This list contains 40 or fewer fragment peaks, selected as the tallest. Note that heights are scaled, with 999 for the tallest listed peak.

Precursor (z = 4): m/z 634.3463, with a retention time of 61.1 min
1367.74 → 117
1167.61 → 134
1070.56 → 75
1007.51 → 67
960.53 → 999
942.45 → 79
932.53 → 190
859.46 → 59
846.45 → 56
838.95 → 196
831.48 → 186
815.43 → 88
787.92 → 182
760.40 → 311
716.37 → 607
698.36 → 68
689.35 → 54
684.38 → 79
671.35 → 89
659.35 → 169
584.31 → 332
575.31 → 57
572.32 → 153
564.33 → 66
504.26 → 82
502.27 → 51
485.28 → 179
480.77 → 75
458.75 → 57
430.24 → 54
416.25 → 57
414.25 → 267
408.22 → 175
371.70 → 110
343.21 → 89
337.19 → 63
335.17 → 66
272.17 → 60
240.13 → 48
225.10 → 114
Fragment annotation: b3 (240.13) | y2 (272.17) | int(PPAA) (337.19) | y3 (343.21) | y9^2+ (408.22) | y4 (414.25) | b9^2+ (416.25) | b10^2+ (480.77) | y5 (485.28) | b6 (564.33) | y6 (572.32) | y13-18^2+ (575.31) | y13^2+ (584.31) | y7 (659.35) | b15^2+ (684.38) | y8-18 (698.36) | y8 (716.37) | y18^2+ (787.92) | y9 (815.43) | b9 (831.48) | a10 (932.53) | b10 (960.53) | y12 (1070.56) | y13 (1167.61) | b15 (1367.74)
Suggested sequence: AAPRPAPVAQ[Deamidated]PPAAAPPSAVGSSAAAPR, confident, 99%
Modifications: deamidation on Q10; Elemental formula: C111H180N34O34; Theoretical neutral mass: 2533.3401 Da; Precursor error: +6.3 ppm; Cleavages seen: 14 of 27; Residues the ladder does not order: A1-P3, R4-A6, P7-A9, P11-A15, P17-A19, P27-R28

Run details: In terms of species, the sample is from Homo sapiens. Conditions of this sample: run type: fraction series; material: cell lysate tryptic digest; method: 2D SCX-RP UHPLC-MS/MS, long gradients; fraction: SCX 500 mM salt step. Digest: trypsin. The technique used to fragment the peptides was HCD.